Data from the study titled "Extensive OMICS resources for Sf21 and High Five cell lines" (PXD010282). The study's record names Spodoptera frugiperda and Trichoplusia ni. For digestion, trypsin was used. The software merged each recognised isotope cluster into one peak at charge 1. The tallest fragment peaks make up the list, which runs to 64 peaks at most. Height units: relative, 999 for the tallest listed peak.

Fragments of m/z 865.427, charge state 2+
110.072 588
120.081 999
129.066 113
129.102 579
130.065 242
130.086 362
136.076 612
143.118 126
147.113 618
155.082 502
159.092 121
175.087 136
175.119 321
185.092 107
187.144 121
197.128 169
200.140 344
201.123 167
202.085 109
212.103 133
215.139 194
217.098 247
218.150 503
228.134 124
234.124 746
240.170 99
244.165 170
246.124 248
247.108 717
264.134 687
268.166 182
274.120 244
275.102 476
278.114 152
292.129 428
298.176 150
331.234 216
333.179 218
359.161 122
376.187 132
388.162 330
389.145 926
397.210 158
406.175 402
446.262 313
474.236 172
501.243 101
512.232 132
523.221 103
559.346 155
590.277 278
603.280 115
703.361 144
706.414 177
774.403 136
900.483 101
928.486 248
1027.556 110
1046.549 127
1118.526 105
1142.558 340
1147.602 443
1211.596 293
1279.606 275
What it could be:
  QYNITEQM[+15.9949]FLDIAK [99%]
Modified residues: oxidation on M8; Molecular formula: C77H120N18O25S; Explained intensity: 58%; Bonds covered: 9 of 13; Order not fixed by the main ion series: Q1-Y2, T5-M8
Assigned peaks:
- 120.081: Imm-F
- 129.102: y1-H2O+
- 130.086: y1-NH3+
- 136.076: Imm-Y
- 147.113: y1+
- 187.144: int(IT-CO)
- 197.128: int(IT-H2O)
- 200.140: y2-H2O+
- 201.123: y2-NH3+
- 215.139: int(IT)
- 218.150: y2+
- 228.134: int(NI)
- 264.134: a2+
- 274.120: b2-H2O+
- 275.102: b2-NH3+
- 278.114: int(YN)
- 292.129: b2+
- 331.234: y3+
- 376.187: int(FLD)
- 388.162: b3-H2O+
- 389.145: b3-NH3+
- 406.175: b3+
- 446.262: y4+
- 501.243: b4-H2O+
- 523.221: int(M[+15.9949]FLD)
- 559.346: y5+
- 603.280: b5-NH3+
- 706.414: y6+
- 1046.549: y9-CH4SO+
- 1147.602: y10-CH4SO+
- 1211.596: y10+